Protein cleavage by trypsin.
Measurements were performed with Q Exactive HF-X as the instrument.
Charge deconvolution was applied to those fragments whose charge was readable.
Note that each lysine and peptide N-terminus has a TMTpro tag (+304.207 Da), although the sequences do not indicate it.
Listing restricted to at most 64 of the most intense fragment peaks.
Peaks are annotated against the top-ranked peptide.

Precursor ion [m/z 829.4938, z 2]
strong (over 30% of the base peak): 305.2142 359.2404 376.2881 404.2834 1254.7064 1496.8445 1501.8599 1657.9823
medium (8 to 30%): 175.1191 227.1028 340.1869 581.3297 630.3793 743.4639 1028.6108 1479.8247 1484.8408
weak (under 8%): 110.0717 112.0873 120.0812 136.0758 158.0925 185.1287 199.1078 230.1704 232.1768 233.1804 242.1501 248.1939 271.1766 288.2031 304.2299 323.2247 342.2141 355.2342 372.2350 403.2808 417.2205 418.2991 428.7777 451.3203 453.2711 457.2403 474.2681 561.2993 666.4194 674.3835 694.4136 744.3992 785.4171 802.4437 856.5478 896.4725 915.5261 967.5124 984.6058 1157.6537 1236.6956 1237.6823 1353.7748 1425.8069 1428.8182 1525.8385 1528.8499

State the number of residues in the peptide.
12 amino acid residues.

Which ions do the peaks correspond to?
mz,ion
175.1191,y1 +R
288.2031,y2 +L
359.2404,y3 +A
474.2681,y4 +D
561.2993,y5 +S
674.3835,y6 +L
802.4437,y7 +Q
915.5261,y8 +L
1028.6108,y9 +I
1157.6537,y10 +E
1254.7064,y11 +P
404.2834,b1 +V
630.3793,b3 +PE
743.4639,b4 +I
856.5478,b5 +L
984.6058,b6 +Q
158.0925,y1-NH3
271.1766,y2-NH3
342.2141,y3-NH3
457.2403,y4-NH3
785.4171,y7-NH3
1236.6956,y11-H2O
1237.6823,y11-NH3
376.2881,a1
1657.9823,p
185.1287,int(AL)
199.1078,int(PE-CO)
227.1028,int(PE)
242.1501,int(LQ)
340.1869,int(PEI)
355.2342,int(ILQ)
453.2711,int(PEIL)
581.3297,int(PEILQ)
694.4136,int(PEILQL)
112.0873,immonium R-NH3
305.2142,whole tag

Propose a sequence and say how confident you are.
1. VPEILQLSDALR (confidence 99%)

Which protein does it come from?
Cysteine--tRNA ligase, cytoplasmic (CARS1, P49589), residues 607 to 618.

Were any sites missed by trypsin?
Zero.

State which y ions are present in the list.
y1, y2, y3, y4, y5, y6, y7, y8, y9, y10 and y11.